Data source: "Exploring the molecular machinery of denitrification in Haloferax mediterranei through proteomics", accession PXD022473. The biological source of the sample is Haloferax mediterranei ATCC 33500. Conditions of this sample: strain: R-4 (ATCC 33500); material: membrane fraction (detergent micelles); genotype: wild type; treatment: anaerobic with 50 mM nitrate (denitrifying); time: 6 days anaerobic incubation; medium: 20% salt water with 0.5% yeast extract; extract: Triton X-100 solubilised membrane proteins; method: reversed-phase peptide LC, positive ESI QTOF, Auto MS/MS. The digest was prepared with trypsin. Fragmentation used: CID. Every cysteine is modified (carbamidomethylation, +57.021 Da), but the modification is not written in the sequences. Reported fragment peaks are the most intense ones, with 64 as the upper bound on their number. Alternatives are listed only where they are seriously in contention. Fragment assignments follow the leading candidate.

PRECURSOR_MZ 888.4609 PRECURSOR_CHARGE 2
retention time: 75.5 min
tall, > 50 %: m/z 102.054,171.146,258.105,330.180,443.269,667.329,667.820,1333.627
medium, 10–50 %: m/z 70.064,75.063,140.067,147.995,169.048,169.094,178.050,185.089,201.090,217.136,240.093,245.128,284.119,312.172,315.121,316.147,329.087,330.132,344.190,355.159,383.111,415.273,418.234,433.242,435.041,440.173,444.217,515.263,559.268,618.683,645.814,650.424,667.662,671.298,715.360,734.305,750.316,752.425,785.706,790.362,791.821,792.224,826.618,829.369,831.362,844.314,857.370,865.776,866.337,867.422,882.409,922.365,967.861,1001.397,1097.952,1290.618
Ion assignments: none
Possible peptides: no confident match